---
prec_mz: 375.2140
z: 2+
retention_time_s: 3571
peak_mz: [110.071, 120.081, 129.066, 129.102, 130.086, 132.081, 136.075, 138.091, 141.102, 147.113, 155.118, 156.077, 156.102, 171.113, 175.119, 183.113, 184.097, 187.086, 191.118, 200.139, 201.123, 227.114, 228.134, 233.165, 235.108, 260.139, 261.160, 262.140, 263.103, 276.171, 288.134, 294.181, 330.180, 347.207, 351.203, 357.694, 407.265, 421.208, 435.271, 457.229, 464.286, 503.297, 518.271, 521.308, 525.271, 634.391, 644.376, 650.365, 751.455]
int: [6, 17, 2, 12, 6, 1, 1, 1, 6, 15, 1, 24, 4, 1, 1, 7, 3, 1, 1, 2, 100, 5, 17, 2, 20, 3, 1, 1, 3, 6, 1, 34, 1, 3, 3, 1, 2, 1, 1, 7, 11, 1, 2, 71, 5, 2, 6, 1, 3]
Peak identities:
147.113  y1 +K
294.181  y2 +F
407.265  y3 +I
464.286  y4 +G
521.308  y5 +G
261.160  y5²⁺
634.391  y6 +L
129.102  y1-H2O
130.086  y1-NH3
276.171  y2-H2O
201.123  a2
171.113  internal-LG
228.134  internal-LGG
120.081  imm. F
Ranking:
1. DLGGIFK (99%)
Modified residues: none
Chemical formula: C35H56N8O10
Calculated mass: 748.4119 Da
Precursor error: +2.0 ppm
Bonds covered: 6 of 6

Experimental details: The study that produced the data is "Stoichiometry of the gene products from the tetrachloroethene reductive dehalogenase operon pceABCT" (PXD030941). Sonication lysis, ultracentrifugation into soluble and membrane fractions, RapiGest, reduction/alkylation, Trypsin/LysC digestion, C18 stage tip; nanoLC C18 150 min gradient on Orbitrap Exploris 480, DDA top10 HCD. Proteins were digested with trypsin. Which instrument? Orbitrap Exploris 480.